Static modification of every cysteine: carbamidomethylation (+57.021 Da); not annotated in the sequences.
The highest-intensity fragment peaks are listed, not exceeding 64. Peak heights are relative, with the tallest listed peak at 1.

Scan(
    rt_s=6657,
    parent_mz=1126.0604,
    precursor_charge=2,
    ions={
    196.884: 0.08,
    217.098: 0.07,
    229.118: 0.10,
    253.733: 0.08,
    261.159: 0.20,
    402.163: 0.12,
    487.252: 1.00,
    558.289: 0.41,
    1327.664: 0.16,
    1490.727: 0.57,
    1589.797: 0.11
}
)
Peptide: FSAQDLVYSFFLQFAPENK, probable
Modifications: none
Molecular formula: C108H151N23O30
Matched intensity: 95%
Bond coverage: 6 of 18
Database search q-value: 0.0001
Organism: Homo sapiens
Observed mass: 2250.106 Da
Order not shown by the fragments: F1-L6, S9-F14, P16-E17, N18-K19
Ions assigned:
- y2, 261.159
- y4, 487.252
- y5, 558.289
- y11, 1327.664
- y12, 1490.727
- y13, 1589.797
- b2-H2O, 217.098
- int. DL, 229.118
- int. SAQD, 402.163

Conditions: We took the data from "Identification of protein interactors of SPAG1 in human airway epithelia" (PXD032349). Species: Homo sapiens. The enzyme used for digestion was trypsin. Spectra from Q Exactive HF, fragmentation method HCD.